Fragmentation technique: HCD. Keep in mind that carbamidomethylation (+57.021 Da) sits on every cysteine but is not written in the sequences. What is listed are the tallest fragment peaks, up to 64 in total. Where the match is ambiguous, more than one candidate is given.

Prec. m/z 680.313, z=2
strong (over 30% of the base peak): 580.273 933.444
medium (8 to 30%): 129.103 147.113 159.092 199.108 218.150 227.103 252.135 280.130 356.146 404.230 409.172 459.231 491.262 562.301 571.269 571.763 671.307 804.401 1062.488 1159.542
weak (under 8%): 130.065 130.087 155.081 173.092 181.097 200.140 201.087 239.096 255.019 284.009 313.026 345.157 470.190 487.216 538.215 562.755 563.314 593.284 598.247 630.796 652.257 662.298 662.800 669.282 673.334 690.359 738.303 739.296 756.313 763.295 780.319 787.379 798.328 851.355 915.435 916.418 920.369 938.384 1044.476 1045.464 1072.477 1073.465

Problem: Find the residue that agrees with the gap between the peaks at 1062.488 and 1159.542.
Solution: The spacing of 97.054 matches proline (P), whose residue mass is 97.053.

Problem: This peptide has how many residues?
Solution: Residues: 12.

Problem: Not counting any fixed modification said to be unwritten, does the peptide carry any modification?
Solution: Yes, the peptide is modified: acetylation on the N-terminus.

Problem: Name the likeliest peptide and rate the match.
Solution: [+42.0106]-GTPEENQASWAK
Confidence: 0.99
Other contenders: -

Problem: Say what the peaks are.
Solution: 147.113 -> y1, 218.150 -> y2, 404.230 -> y3, 491.262 -> y4, 562.301 -> y5, 690.359 -> y6, 804.401 -> y7, 933.444 -> y8, 1062.488 -> y9, 1159.542 -> y10, 580.273 -> y10 2+, 630.796 -> y11 2+, 201.087 -> b2, 798.328 -> b7, 129.103 -> y1-H2O, 130.087 -> y1-NH3, 200.140 -> y2-H2O, 673.334 -> y6-NH3, 787.379 -> y7-NH3, 915.435 -> y8-H2O, 916.418 -> y8-NH3, 1044.476 -> y9-H2O, 1045.464 -> y9-NH3, 571.269 -> y10-H2O 2+, 571.763 -> y10-NH3 2+, 280.130 -> b3-H2O, 409.172 -> b4-H2O, 538.215 -> b5-H2O, 652.257 -> b6-H2O, 780.319 -> b7-H2O, 851.355 -> b8-H2O, 938.384 -> b9-H2O, 173.092 -> a2, 671.307 -> parent-H2O 2+, 181.097 -> TP-H2O internal, 199.108 -> TP internal, 227.103 -> PE internal, 345.157 -> ASW internal, 356.146 -> PEE internal, 470.190 -> PEEN internal, 598.247 -> PEENQ internal, 669.282 -> PEENQA internal, 159.092 -> immonium W

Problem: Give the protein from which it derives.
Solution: Jupiter microtubule associated homolog 1 (JPT1, Q9UK76), residues 53 to 64.

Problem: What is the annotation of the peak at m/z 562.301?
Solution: m/z: 562.301 | Ion: y5 | Description: the last 5 residues (ASWAK), charge 1+